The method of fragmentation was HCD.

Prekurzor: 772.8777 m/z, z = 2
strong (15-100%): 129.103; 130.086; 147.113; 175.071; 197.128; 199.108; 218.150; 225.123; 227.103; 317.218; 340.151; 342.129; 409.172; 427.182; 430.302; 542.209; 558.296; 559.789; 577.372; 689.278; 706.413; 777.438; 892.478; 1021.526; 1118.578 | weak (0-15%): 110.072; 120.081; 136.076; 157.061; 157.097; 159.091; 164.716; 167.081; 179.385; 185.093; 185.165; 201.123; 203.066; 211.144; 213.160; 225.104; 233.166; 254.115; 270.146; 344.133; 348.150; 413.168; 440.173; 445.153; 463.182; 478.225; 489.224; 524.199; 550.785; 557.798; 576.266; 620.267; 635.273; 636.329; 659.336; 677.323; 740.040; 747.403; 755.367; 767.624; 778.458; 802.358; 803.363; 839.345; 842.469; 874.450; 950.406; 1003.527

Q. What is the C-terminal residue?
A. Lysine, i.e. K.

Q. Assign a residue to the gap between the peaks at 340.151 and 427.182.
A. The residue matching the gap of 87.031 is serine (S), residue mass 87.032.

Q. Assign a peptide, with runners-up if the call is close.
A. [-17.0265]-QLDSPEDAEFIVAK
Certainty: 99%

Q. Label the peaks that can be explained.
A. 147.113 is y1+, 218.150 is y2+, 317.218 is y3+, 430.302 is y4+, 577.372 is y5+, 706.413 is y6+, 892.478 is y8+, 1021.526 is y9+, 1118.578 is y10+, 559.789 is y10++, 225.123 is b2+, 340.151 is b3+, 427.182 is b4+, 839.345 is b8+, 129.103 is y1-H2O+, 130.086 is y1-NH3+, 201.123 is y2-NH3+, 550.785 is y10-H2O++, 409.172 is b4-H2O+, 635.273 is b6-H2O+, 197.128 is a2+, 157.097 is SP-CO internal, 167.081 is SP-H2O internal, 175.071 is DS-CO internal, 185.093 is SP internal, 185.165 is IV-CO internal, 199.108 is PE-CO internal, 203.066 is DS internal, 213.160 is IV internal, 227.103 is PE internal, 342.129 is PED internal, 413.168 is PEDA internal, 445.153 is EDAE internal, 463.182 is DAEF internal, 542.209 is PEDAE internal, 689.278 is PEDAEF internal, 120.081 is imm F

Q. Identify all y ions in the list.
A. y1, y2, y3, y4, y5, y6, y8, y9 and y10.

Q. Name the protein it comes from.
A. 26S proteasome non-ATPase regulatory subunit 3 (PSMD3, O43242), residues 427 to 440.

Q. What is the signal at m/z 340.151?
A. Assignment for m/z 340.151: b3+, i.e. the first 3 residues (QLD), charge 1+.